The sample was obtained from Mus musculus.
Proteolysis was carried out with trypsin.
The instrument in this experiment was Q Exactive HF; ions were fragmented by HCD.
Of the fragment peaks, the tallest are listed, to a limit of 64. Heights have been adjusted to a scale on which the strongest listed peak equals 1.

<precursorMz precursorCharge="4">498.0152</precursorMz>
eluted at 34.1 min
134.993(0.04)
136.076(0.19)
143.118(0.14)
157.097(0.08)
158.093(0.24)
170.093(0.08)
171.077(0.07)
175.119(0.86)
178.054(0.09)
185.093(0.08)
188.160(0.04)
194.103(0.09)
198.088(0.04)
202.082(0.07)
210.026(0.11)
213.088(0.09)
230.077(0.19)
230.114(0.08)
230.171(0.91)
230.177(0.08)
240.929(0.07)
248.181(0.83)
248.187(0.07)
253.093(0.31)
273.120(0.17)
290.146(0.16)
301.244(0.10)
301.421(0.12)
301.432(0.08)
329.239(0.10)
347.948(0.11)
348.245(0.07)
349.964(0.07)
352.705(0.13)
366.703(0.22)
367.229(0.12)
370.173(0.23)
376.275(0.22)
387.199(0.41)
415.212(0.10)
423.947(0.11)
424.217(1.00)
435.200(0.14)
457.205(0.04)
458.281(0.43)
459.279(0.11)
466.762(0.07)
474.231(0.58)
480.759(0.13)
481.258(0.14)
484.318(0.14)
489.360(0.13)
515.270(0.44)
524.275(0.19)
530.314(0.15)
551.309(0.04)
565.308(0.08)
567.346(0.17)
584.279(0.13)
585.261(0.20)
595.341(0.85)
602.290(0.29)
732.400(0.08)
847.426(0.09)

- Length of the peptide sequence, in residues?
  A total of 16 residues.

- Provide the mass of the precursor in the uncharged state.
  Computed: 1988.032 Da. Method: (m/z − 1.00728) × 4.

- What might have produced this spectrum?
  (tmt)-VEHHDLSVAGLQSPDR
How sure: 99%

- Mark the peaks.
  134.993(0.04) ?
136.076(0.19) ?
143.118(0.14) ?
157.097(0.08) internal SP-28
158.093(0.24) y1-17
170.093(0.08) ?
171.077(0.07) ?
175.119(0.86) y1
178.054(0.09) ?
185.093(0.08) internal SP
188.160(0.04) ?
194.103(0.09) y3^2
198.088(0.04) ?
202.082(0.07) ?
210.026(0.11) ?
213.088(0.09) internal PD
230.077(0.19) ?
230.114(0.08) ?
230.171(0.91) intact tag
230.177(0.08) ?
240.929(0.07) ?
248.181(0.83) ?
248.187(0.07) ?
253.093(0.31) internal HD
273.120(0.17) y2-17
290.146(0.16) y2
301.244(0.10) a1
301.421(0.12) ?
301.432(0.08) ?
329.239(0.10) b1
347.948(0.11) ?
348.245(0.07) ?
349.964(0.07) ?
352.705(0.13) ?
366.703(0.22) b4^2
367.229(0.12) ?
370.173(0.23) y3-17
376.275(0.22) ?
387.199(0.41) y3
415.212(0.10) b5-18^2
423.947(0.11) ?
424.217(1.00) b5^2
435.200(0.14) ?
457.205(0.04) y4-17
458.281(0.43) b2
459.279(0.11) ?
466.762(0.07) ?
474.231(0.58) y4
480.759(0.13) b6^2
481.258(0.14) b6^2 13C
484.318(0.14) ?
489.360(0.13) ?
515.270(0.44) y10^2
524.275(0.19) b7^2
530.314(0.15) ?
551.309(0.04) ?
565.308(0.08) ?
567.346(0.17) a3
584.279(0.13) y5-18
585.261(0.20) y5-17
595.341(0.85) b3
602.290(0.29) y5
732.400(0.08) b4
847.426(0.09) b5

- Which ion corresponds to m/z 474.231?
  The signal at m/z 474.231 is annotated y4: the last 4 residues (SPDR), charge 1+.

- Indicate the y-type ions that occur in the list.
  y1, y2, y3, y4, y5 and y10.